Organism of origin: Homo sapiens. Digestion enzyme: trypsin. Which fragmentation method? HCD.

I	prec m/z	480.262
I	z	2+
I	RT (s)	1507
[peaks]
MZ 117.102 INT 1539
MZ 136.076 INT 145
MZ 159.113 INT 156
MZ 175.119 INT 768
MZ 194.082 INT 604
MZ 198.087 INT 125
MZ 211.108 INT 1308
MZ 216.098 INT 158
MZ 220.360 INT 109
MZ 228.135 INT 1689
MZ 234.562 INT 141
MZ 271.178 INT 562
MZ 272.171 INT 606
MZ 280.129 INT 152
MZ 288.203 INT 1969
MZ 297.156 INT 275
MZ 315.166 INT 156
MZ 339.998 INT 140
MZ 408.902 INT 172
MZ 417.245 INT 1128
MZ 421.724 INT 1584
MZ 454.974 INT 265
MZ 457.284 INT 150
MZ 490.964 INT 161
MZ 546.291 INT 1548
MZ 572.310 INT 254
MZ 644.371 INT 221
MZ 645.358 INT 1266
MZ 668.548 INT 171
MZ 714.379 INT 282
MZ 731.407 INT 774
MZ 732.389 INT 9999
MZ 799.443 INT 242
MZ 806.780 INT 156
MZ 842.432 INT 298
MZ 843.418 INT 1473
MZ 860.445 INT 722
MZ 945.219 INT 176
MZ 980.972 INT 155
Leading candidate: VQSVEQ(deam)IR - secure, 99%
Modifications: deamidation on Q6; Formula: C40H70N12O15; Calculated monoisotopic mass: 958.5084 Da; Intensity explained: 80%; Backbone bonds with an ion: 7 of 7; Measured neutral mass: 958.509 Da; Order taken from the database: none
Peak identities: 175.12: y_1+ | 198.09: QS-H2O internal | 211.11: b_2-NH3+ | 216.10: QS internal | 228.14: b_2+ | 271.18: y_2-NH3+ | 288.20: y_2+ | 297.16: b_3-H2O+ | 315.17: b_3+ | 417.25: y_3+ | 421.72: y_7-H2O++ | 546.29: y_4+ | 645.36: y_5+ | 714.38: y_6-H2O+ | 732.39: y_6+ | 842.43: y_7-H2O+ | 843.42: y_7-NH3+ | 860.45: y_7+